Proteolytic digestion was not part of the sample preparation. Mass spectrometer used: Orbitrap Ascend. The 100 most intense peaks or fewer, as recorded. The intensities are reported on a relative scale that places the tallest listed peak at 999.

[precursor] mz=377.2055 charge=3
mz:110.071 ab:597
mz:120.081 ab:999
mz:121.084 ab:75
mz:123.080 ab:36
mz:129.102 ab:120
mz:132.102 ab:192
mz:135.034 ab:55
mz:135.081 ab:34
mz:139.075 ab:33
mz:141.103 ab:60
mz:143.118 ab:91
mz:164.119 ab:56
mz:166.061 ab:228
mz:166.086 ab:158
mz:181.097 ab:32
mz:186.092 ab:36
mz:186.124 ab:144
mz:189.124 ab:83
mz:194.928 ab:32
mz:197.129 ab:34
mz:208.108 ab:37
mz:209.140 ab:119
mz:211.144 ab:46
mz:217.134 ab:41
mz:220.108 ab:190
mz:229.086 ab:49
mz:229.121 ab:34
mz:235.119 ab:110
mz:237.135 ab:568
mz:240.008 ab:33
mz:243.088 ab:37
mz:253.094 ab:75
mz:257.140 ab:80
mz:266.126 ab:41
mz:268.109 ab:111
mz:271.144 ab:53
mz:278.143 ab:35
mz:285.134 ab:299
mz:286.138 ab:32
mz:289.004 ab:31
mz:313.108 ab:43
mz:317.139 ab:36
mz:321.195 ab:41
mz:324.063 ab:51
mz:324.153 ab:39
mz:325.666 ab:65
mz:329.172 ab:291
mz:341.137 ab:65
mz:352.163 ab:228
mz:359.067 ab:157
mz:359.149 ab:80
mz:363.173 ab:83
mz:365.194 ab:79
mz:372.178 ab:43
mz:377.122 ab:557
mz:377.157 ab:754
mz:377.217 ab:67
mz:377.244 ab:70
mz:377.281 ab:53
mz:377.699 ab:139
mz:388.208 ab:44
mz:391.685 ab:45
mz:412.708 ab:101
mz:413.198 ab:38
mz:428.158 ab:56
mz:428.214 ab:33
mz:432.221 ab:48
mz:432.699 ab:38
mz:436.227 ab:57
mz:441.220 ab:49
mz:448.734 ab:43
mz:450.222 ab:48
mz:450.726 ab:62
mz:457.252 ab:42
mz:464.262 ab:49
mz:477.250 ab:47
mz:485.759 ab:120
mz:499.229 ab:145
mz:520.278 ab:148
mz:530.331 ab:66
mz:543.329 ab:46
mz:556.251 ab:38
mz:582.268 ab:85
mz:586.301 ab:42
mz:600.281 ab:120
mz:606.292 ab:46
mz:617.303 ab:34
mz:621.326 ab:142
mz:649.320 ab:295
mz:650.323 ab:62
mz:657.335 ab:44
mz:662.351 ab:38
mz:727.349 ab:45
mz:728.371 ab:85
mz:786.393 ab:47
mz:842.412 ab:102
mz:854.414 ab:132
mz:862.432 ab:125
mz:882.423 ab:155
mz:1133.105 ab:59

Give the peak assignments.
y_1 132.102, y_2 189.124, y_5 530.331, b_2 237.135, b_3 352.163, b_4 499.229, b_5 600.281, b_6 728.371, b_7 842.412, b_5-H2O 582.268, b_7-H2O^2 412.708, b_7-NH3^2 413.198, a_2 209.140, int FTK 377.217, imm(H) 110.071, imm(F) 120.081, imm(F) iso1 121.084

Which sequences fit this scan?
  VHDFTKNVGL - 99%

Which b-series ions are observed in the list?
b2, b3, b4, b5, b6 and b7.